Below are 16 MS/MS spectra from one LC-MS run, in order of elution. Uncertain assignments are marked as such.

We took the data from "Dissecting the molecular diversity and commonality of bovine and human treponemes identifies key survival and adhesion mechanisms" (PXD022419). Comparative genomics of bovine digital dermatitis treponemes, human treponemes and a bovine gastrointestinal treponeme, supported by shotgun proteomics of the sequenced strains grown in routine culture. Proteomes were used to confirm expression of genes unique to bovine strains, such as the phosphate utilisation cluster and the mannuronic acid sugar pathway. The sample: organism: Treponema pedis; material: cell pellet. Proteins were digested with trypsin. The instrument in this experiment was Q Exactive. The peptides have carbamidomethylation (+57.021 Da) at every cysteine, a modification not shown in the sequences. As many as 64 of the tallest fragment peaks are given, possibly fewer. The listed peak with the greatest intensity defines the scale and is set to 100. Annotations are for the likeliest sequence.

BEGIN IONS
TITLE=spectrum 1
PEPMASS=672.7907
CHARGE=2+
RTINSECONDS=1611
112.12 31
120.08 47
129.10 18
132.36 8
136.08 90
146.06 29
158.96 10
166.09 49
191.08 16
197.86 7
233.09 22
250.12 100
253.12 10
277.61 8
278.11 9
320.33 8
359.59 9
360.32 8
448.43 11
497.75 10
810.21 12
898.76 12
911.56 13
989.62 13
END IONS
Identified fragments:
166.09 y1 +F
253.12 y2 +S
278.11 b2 +NY
250.12 a2
120.08 F immonium
136.08 Y immonium
Sequence: NYEEENKNASF
Certainty: 0.90

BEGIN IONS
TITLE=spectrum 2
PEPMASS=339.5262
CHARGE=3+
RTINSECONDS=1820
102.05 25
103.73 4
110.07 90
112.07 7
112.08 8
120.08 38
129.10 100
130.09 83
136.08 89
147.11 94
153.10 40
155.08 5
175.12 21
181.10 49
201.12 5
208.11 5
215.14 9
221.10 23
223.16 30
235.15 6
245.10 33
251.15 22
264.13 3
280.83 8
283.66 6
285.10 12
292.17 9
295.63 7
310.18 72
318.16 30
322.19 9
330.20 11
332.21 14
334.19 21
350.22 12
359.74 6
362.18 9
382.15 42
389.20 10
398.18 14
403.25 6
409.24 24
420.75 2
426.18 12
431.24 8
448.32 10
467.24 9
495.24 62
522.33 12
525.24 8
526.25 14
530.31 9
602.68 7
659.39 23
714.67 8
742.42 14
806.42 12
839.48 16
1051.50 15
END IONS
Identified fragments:
147.11 y1 +K
310.18 y2 +Y
409.24 y3 +V
522.33 y4 +I
659.39 y5 +H
330.20 y5^2+
806.42 y6 +M(ox)
495.24 b4
129.10 y1-H2O
130.09 y1-NH3
292.17 y2-H2O
839.48 y7-CH4SO
431.24 b4-CH4SO
467.24 a4
223.16 int. HI-CO
245.10 int. PM(ox)
251.15 int. HI
285.10 int. M(ox)H
350.22 int. HIV
382.15 int. PM(ox)H
398.18 int. M(ox)HI
110.07 H immonium
136.08 Y immonium
Sequence: IPM(ox)HIVYK
Certainty: 0.99

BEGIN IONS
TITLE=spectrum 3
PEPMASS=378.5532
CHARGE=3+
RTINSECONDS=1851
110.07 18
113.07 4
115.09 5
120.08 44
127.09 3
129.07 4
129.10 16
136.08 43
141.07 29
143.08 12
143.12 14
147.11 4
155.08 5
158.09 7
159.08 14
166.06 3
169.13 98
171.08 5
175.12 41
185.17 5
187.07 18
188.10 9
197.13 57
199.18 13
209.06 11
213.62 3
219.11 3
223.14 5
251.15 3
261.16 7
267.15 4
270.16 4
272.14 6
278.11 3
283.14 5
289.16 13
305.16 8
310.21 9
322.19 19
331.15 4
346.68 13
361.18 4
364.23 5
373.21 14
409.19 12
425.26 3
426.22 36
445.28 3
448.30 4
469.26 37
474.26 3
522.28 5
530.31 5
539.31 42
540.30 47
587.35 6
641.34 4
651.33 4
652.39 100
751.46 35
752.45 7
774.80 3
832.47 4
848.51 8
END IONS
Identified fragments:
175.12 y1 +R
289.16 y2 +N
426.22 y3 +H
213.62 y3^2+
539.31 y4 +I
270.16 y4^2+
652.39 y5 +I
751.46 y6 +V
848.51 y7 +P
187.07 b2 +AD
158.09 y1-NH3
272.14 y2-NH3
409.19 y3-NH3
522.28 y4-NH3
159.08 a2
310.21 int. PVI
364.23 int. IIH
110.07 H immonium
Sequence: ADVPVIIHNR
Certainty: 0.99

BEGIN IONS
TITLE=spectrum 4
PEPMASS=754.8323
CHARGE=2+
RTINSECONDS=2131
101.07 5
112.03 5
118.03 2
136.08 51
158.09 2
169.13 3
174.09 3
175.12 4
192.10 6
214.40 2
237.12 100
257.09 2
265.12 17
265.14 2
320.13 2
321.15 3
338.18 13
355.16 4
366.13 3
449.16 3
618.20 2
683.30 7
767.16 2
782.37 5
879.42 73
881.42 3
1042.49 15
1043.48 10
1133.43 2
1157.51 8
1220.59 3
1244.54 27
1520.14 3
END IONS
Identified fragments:
175.12 y1 +R
338.18 y2 +Y
683.30 y5 +SEE
782.37 y6 +V
879.42 y7 +P
1042.49 y8 +Y
1157.51 y9 +D
1244.54 y10 +S
265.12 b2 +TY
158.09 y1-NH3
321.15 y2-NH3
449.16 b4-H2O
237.12 a2
366.13 int. YSD
136.08 Y immonium
Sequence: TYSDYPVSEEYR
Certainty: 0.99

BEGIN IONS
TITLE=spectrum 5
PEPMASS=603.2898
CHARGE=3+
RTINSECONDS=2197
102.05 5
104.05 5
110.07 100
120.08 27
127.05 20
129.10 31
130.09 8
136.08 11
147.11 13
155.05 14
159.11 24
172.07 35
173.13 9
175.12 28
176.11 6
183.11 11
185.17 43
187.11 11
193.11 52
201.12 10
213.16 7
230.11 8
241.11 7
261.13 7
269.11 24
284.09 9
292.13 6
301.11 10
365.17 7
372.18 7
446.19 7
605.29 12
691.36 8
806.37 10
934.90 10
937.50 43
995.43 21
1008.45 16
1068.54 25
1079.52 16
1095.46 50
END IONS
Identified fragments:
175.12 y1 +R
691.36 y5
806.37 y6 +D
1008.45 y8 +SD
1095.46 y9 +S
172.07 b2 +GN
301.11 b3 +E
155.05 b2-NH3
284.09 b3-NH3
102.05 E immonium
Sequence: GNELSVLSSDDEVCKR
Certainty: 0.90

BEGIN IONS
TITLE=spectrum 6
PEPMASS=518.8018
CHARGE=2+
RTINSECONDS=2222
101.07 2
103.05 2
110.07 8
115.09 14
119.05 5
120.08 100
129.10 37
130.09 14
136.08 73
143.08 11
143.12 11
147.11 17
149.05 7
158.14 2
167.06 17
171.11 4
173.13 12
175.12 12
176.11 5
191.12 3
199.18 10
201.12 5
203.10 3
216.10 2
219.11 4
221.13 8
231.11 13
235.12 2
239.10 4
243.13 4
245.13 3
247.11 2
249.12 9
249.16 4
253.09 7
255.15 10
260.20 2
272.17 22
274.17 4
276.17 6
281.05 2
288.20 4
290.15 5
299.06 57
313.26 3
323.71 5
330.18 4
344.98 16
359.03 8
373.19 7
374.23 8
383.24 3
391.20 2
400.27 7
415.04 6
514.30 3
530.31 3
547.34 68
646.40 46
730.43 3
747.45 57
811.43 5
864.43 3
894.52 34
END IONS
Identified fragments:
175.12 y1 +R
272.17 y2 +P
400.27 y3 +K
547.34 y4 +F
274.17 y4^2+
646.40 y5 +V
323.71 y5^2+
747.45 y6 +T
374.23 y6^2+
894.52 y7 +F
143.08 b2 +AA
290.15 b3 +F
391.20 b4 +T
255.15 y2-NH3
383.24 y3-NH3
530.31 y4-NH3
730.43 y6-NH3
373.19 b4-H2O
115.09 a2
173.13 int. TV-CO
191.12 int. AF-CO
201.12 int. TV
219.11 int. AF
221.13 int. FT-CO
231.11 int. FT-H2O
249.12 int. FT
276.17 int. FK
120.08 F immonium
Sequence: AAFTVFKPR
Certainty: 0.99

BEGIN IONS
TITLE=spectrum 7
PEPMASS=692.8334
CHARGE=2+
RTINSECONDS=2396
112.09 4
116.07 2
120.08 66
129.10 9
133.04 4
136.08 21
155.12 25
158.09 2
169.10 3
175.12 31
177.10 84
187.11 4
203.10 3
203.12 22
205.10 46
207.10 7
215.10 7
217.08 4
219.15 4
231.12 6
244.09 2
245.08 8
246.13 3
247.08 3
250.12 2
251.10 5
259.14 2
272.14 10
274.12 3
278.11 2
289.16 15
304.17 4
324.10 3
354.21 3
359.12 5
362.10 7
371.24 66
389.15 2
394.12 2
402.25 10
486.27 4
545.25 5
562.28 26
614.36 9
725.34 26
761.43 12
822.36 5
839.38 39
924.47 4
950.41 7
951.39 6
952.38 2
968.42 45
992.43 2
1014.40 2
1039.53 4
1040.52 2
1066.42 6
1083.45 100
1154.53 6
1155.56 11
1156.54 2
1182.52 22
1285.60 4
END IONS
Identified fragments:
175.12 y1 +R
371.24 y3 +PV
486.27 y4 +D
614.36 y5 +K
761.43 y6 +F
1039.53 y8 +DY
1285.60 y10 +MD
231.12 b2 +VM
158.09 y1-NH3
354.21 y3-NH3
203.12 a2
362.10 int. MDD
394.12 int. DDY
112.09 R-NH3 immonium
120.08 F immonium
136.08 Y immonium
Sequence: VMDDYFKDPVR
Certainty: 0.99

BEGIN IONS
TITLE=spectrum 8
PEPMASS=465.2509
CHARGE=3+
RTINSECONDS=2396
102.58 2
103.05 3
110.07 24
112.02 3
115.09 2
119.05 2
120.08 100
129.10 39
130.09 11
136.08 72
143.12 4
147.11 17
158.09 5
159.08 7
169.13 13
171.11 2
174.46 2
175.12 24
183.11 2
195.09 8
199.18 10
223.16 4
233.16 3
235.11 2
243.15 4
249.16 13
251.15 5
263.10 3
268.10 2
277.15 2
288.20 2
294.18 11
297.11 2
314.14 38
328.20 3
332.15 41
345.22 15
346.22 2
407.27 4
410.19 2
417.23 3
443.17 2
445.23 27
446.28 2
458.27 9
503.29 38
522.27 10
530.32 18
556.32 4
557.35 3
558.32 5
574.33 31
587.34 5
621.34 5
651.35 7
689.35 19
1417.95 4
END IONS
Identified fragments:
175.12 y1 +R
288.20 y2 +I
345.22 y3 +G
446.28 y4 +T
503.29 y5 +G
574.33 y6 +A
689.35 y7 +D
195.09 b2 +GH
332.15 b3 +H
445.23 b4 +I
558.32 b5 +I
158.09 y1-NH3
328.20 y3-NH3
243.15 y5-H2O^2+
556.32 y6-H2O
314.14 b3-H2O
417.23 a4
530.32 a5
143.12 int. GI-CO
159.08 int. GT
171.11 int. GI
223.16 int. HI-CO
235.11 int. FD-CO
251.15 int. HI
263.10 int. FD
110.07 H immonium
120.08 F immonium
Sequence: GHHIIFDAGTGIR
Certainty: 0.99

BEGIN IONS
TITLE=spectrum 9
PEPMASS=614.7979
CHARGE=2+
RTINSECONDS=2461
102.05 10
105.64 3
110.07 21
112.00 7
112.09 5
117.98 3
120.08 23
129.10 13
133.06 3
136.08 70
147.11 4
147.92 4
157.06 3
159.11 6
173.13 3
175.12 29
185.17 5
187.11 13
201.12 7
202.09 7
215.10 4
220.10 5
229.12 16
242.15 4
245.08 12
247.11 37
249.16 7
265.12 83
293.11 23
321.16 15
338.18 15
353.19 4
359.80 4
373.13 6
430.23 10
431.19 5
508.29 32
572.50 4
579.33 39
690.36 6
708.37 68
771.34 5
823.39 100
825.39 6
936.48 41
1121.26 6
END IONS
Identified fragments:
175.12 y1 +R
338.18 y2 +Y
508.29 y4 +GL
579.33 y5 +A
708.37 y6 +E
823.39 y7 +D
936.48 y8 +I
293.11 b2 +EY
321.16 y2-NH3
690.36 y6-H2O
102.05 a1
265.12 a2
201.12 int. ID-CO
229.12 int. ID
242.15 int. AGL
245.08 int. DE
373.13 int. DEAG
112.09 R-NH3 immonium
136.08 Y immonium
Sequence: EYIDEAGLYR
Certainty: 0.99

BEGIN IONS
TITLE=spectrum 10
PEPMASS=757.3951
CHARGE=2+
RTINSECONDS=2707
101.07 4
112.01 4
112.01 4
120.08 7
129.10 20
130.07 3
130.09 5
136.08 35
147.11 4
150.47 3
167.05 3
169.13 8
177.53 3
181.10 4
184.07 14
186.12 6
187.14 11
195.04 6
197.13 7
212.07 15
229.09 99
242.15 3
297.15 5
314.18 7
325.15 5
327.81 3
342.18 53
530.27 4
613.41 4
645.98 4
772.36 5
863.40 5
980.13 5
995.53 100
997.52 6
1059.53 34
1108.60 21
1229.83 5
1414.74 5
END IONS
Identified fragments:
863.40 y8
1059.53 y10 +PV
530.27 y10^2+
229.09 b2 +NN
342.18 b3 +I
995.53 y10-CH4SO
212.07 b2-NH3
325.15 b3-NH3
314.18 a3
169.13 int. PV-CO
197.13 int. PV
Sequence: NNILPVIAM(ox)GNEGR
Certainty: 0.90

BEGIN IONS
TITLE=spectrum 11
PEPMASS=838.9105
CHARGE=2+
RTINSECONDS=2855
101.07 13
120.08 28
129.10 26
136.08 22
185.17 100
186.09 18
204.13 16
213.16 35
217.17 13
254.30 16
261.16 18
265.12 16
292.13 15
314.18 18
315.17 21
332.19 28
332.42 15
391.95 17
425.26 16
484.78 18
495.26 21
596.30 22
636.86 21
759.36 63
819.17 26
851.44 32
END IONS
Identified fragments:
204.13 y2 +GK
332.19 y3 +Q
495.26 y4 +Y
596.30 y5 +T
759.36 y6 +Y
213.16 b2 +VL
129.10 y1-H2O
314.18 y3-H2O
315.17 y3-NH3
185.17 a2
186.09 int. GQ
292.13 int. YQ
101.07 Q immonium
120.08 F immonium
136.08 Y immonium
Sequence: VLGQNFCVYTYQGK
Certainty: 0.90

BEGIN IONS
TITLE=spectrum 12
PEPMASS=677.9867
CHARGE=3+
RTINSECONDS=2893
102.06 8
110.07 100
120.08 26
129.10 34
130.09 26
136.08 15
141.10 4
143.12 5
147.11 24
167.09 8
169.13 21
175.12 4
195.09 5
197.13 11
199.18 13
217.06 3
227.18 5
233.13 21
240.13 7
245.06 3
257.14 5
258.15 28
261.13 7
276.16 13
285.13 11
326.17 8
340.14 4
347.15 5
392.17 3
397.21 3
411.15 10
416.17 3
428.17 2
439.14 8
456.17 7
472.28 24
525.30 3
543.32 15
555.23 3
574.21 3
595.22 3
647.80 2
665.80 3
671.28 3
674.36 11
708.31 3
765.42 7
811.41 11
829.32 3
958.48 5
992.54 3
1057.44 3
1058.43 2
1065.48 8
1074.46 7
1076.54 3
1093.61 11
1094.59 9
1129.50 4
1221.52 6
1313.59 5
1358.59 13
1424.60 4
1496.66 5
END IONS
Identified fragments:
147.11 y1 +K
276.16 y2 +E
472.28 y4 +PV
543.32 y5 +A
674.36 y6 +M
811.41 y7 +H
958.48 y8 +F
456.17 b4
1358.59 b12
129.10 y1-H2O
130.09 y1-NH3
258.15 y2-H2O
525.30 y5-H2O
397.21 y7-H2O^2+
245.06 b2-NH3
392.17 b4-CH4SO
439.14 b4-NH3
555.23 b5-CH4SO
829.32 b8-NH3
1057.44 b10-NH3
671.28 b12-NH3^2+
1496.66 b14-CH4SO
428.17 a4
167.09 int. GH-CO
169.13 int. PV-CO
195.09 int. GH
197.13 int. PV
257.14 int. FH-CO
285.13 int. FH
326.17 int. PVE
340.14 int. HMA
416.17 int. FHM
102.06 E immonium
110.07 H immonium
120.08 F immonium
136.08 Y immonium
Sequence: M(ox)NGHYGLGIDFHMAPVEK
Certainty: 0.90

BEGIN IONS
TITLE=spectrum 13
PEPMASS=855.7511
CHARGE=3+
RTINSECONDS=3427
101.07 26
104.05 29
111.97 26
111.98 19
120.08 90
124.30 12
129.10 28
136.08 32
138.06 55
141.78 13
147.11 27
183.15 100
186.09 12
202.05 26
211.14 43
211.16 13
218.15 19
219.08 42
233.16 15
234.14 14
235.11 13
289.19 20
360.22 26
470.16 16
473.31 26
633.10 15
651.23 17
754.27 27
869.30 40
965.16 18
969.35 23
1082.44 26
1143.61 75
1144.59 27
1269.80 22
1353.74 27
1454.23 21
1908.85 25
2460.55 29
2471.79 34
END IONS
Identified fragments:
147.11 y1 +K
218.15 y2 +A
289.19 y3 +A
360.22 y4 +A
473.31 y5 +L
1143.61 y13
1353.74 y15 +PI
219.08 b2 +AM(ox)
754.27 b7
869.30 b8 +D
129.10 y1-H2O
186.09 int. GGA
101.07 Q immonium
104.05 M immonium
136.08 Y immonium
Sequence: AM(ox)YEDGADVIMPISGGANQGVLAAAK
Certainty: 0.90

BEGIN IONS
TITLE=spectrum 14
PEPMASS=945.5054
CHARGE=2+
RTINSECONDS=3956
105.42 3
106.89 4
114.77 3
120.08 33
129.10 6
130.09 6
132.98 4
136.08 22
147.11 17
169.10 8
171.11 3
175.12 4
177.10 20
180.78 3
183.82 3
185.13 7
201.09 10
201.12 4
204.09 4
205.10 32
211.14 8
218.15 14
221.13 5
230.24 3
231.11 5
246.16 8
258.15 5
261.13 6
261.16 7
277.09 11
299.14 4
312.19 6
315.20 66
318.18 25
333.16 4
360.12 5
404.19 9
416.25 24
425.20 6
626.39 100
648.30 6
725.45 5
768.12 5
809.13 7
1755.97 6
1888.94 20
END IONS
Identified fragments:
147.11 y1 +K
218.15 y2 +A
315.20 y3 +P
416.25 y4 +T
626.39 y6 +PL
205.10 b2 +GF
318.18 b3 +L
129.10 y1-H2O
130.09 y1-NH3
201.12 y2-NH3
177.10 a2
169.10 int. PA
171.11 int. AV
185.13 int. LA
201.09 int. AE
211.14 int. PL
312.19 int. PLT
333.16 int. NFA
120.08 F immonium
Sequence: GFLAEVDTNFAVPLTPAK
Certainty: 0.90

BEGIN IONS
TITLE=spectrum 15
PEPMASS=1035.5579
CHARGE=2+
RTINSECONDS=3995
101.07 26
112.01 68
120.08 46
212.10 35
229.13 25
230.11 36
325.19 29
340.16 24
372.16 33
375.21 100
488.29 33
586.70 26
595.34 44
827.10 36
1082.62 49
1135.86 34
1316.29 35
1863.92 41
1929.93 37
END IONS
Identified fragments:
375.21 y3 +PMK
488.29 y4 +L
1082.62 y10
230.11 b3 +AGT
212.10 b3-H2O
340.16 b4-H2O
101.07 a2
595.34 int. PLAALE
Sequence: AGTQLM(ox)LQEPLAALELPMK
Certainty: 0.60

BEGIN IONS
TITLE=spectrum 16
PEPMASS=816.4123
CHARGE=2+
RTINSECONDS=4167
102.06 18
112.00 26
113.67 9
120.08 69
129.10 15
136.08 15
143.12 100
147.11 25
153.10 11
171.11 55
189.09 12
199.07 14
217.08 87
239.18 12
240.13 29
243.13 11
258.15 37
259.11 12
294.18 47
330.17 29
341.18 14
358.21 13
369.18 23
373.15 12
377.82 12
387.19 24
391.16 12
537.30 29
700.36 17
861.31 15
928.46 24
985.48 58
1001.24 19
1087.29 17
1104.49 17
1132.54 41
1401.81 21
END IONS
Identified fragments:
147.11 y1 +K
294.18 y2 +F
537.30 y5 +GSV
700.36 y6 +Y
928.46 y8 +PM
985.48 y9 +G
1132.54 y10 +F
171.11 b2 +GI
258.15 b3 +S
387.19 b4 +E
129.10 y1-H2O
153.10 b2-H2O
240.13 b3-H2O
369.18 b4-H2O
143.12 a2
189.09 int. SE-CO
199.07 int. SE-H2O
217.08 int. SE
243.13 int. EL
330.17 int. ISE
102.06 E immonium
120.08 F immonium
136.08 Y immonium
Sequence: GISELFGPMYGSVFK
Certainty: 0.99